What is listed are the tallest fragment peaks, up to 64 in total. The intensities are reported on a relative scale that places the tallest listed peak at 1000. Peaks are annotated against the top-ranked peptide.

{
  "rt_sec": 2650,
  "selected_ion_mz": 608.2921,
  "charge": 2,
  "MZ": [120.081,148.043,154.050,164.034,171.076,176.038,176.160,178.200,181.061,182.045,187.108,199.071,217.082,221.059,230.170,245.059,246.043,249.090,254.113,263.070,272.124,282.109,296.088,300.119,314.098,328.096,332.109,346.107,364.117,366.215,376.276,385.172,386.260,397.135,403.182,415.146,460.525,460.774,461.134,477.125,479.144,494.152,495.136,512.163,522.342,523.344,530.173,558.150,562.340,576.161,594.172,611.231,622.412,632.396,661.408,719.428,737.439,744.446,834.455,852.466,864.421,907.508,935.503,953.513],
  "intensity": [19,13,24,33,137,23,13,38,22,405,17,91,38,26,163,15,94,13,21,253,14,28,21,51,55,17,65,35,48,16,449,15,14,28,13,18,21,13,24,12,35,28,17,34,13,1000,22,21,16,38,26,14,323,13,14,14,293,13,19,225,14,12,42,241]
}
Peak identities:
imm(F)	120.08
b2-CH4SO	199.07
int TD	217.08
cleaved tag	230.17
b2-H2O	245.06
int M[Oxidation]T	249.09
b2	263.07
b3-CH4SO	300.12
int TDD-H2O	314.10
int TDD	332.11
b3-H2O	346.11
b3	364.12
y1	376.28
b4-CH4SO	415.15
b4-H2O	461.13
b4	479.14
y2	523.34
b5-CH4SO	530.17
b5-H2O	576.16
b5	594.17
y3	622.41
y4-H2O	719.43
y4	737.44
y5-H2O	834.46
y5	852.47
y6-H2O	935.50
y6	953.51
Top hit: DM[Oxidation]TDDVFK[TMT6plex] 99%
Cleavages seen: 6 of 7
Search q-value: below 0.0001
Organism: Mus musculus
Precursor neutral mass: 1214.570 Da

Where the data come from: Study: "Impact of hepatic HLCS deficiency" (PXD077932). The sample derives from Mus musculus. Sample conditions: run type: fraction series; material: liver; genotype: Hlcs floxed; time: 24 h fasted; tmt mix: eGFP-injected control and iCre-injected Hlcs liver knockout; fraction: 14. The protease here was trypsin. Spectra were recorded on Orbitrap Fusion Lumos using HCD fragmentation.